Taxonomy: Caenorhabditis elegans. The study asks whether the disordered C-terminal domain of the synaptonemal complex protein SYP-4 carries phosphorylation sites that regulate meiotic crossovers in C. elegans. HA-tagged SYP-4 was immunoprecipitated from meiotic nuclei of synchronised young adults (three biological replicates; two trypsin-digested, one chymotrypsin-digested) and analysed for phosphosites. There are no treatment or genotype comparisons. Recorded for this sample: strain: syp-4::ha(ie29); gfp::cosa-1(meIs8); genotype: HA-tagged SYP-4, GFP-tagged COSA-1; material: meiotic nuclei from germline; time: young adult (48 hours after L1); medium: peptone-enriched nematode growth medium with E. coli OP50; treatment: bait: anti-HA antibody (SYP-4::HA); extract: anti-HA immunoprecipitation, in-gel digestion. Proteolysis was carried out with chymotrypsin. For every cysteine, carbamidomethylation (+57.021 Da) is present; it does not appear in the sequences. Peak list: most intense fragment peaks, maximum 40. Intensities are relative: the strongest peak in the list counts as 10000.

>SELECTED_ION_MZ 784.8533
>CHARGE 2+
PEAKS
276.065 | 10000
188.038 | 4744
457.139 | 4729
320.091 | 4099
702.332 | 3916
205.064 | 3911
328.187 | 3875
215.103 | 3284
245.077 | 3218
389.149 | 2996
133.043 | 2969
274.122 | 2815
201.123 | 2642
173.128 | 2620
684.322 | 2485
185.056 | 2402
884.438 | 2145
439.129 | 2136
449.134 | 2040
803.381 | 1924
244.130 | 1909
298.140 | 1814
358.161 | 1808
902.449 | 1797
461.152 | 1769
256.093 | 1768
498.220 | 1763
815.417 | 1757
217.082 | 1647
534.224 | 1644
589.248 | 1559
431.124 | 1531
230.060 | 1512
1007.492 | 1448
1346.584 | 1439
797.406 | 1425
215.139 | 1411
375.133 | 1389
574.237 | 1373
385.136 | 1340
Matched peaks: 205.06 (b2) | 256.09 (b3-CH4SO) | 320.09 (b3) | 385.14 (b4-CH4SO) | 431.12 (b4-H2O) | 449.13 (b4) | 498.22 (b5-CH4SO) | 902.45 (y8-H2O) | 1007.49 (y9) | 1346.58 (b12-H2O)
Interpretation: GM(ox)DELSEEDKLTVS
Probability: 90%
Alternative assignments: none close
Monoisotopic mass: 1567.6923 Da
Precursor error: -0.2 ppm
Backbone bonds with an ion: 4 of 13
Source protein: ATP synthase subunit beta, mitochondrial (atp-2, P46561)
Protein's organism: Caenorhabditis elegans
Precursor neutral mass: 1567.692 Da
Order taken from the database: G1-M2, S6-S14